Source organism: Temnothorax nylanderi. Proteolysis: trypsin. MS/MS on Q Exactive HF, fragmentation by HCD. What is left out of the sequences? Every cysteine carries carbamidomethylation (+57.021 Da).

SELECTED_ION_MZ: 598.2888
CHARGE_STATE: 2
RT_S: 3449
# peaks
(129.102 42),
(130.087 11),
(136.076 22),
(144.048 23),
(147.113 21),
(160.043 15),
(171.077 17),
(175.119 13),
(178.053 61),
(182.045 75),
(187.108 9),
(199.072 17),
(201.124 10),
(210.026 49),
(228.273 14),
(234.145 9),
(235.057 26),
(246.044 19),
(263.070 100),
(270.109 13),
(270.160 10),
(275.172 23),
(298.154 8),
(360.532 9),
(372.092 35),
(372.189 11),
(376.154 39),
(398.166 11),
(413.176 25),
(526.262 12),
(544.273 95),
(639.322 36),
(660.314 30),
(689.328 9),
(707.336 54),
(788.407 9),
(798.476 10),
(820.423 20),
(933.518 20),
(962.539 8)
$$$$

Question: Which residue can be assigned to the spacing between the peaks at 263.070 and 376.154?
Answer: Here the gap is 113.084, a match for leucine or isoleucine (L/I) with its residue mass of 113.084.

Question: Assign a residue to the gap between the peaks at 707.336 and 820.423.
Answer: That is a gap of 113.087, so it matches leucine or isoleucine (L/I) (residue mass 113.084).

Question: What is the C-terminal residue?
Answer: K (lysine).

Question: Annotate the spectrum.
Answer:
b2: 263.070
y6: 544.273
y7: 707.336
y1-H2O: 129.102
b3: 376.154
y3: 275.172
imm(Y): 136.076
y1: 147.113
y8: 820.423
b2-CH4SO: 199.072
PGD internal: 270.109
y6-H2O: 526.262
y1-NH3: 130.087
y4-H2O: 372.189
PGDGA internal: 398.166
y2-NH3: 201.124
y7-H2O: 689.328

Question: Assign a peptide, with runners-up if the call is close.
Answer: DM[Oxidation]LLYPGDGAK
Conf.: 0.99
Could also be: n/a

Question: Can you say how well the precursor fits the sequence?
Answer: The expected m/z is 598.2868, making the error +3.3 ppm.

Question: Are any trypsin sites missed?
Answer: Zero.

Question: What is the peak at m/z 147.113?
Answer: The peak at m/z 147.113 is assigned to y1, which represents the last residue (K), charge 1+.

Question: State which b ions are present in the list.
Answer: b2 and b3.